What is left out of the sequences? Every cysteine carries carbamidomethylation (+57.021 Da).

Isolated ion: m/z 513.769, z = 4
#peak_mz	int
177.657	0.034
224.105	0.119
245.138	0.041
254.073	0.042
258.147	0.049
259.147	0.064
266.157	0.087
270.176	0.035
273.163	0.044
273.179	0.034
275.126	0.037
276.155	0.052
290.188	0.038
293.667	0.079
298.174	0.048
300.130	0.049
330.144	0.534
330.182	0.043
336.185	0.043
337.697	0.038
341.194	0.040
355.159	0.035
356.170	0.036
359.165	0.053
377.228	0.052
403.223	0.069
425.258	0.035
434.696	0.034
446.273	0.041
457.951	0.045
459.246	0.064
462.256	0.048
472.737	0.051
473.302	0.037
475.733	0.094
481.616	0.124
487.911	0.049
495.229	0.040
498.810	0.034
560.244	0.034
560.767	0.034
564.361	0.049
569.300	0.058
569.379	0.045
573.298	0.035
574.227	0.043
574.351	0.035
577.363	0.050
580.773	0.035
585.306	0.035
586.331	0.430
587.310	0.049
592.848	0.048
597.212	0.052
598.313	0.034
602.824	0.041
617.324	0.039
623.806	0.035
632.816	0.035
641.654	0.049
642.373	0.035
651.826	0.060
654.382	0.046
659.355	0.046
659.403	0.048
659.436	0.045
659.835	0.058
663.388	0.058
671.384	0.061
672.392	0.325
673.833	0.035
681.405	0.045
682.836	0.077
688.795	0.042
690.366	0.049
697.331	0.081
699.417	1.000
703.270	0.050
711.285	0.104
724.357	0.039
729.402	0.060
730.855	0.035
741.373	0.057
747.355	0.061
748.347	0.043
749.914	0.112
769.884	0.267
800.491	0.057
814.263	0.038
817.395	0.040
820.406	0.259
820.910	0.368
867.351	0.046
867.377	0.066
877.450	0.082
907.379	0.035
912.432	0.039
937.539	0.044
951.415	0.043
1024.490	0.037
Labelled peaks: 276.155 -> y2; 462.256 -> y4; 672.392 -> y6; 800.491 -> y7; 937.539 -> y8; 659.835 -> y11(2+); 741.373 -> y12(2+); 769.884 -> y13(2+); 820.406 -> y14(2+); 258.147 -> y2-18; 654.382 -> y6-18; 730.855 -> b12-17(2+); 820.910 -> y14(2+) 13C
Plausible peptides:
1. LWLTGYDEHHKPLSVEK | 0.99
Elemental formula: C95H142N24O27 | Bonds covered: 9 of 16 | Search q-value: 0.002 | Observed mass: 2051.047 Da | Order not shown by the fragments: L1-L3, D7-H9, P12-L13, S14-V15, E16-K17

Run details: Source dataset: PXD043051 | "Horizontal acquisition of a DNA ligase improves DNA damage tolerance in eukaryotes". Taxonomy: Adineta vaga. Experimental condition: material: whole animal soluble protein extract. Enzyme used for proteolysis: trypsin. Instrument: timsTOF Pro.